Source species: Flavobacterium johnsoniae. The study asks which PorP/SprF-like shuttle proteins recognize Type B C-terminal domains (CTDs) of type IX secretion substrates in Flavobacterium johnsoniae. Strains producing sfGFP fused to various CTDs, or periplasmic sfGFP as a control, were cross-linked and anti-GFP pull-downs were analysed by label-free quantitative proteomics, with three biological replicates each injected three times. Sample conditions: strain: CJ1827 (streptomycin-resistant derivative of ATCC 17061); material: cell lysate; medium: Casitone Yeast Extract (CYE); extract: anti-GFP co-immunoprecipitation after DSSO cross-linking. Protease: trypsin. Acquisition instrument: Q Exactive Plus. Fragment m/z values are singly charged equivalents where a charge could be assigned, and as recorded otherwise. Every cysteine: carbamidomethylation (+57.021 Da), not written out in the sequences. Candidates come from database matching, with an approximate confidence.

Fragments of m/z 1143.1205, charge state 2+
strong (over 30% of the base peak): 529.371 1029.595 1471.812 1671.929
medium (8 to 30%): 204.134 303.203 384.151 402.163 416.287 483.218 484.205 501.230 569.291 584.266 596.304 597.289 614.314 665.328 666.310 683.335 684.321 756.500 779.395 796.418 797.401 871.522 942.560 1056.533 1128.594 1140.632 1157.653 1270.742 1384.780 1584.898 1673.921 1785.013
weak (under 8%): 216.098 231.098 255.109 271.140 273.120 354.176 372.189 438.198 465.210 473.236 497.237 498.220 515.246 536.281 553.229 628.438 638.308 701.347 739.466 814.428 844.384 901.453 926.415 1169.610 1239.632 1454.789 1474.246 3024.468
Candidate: not identified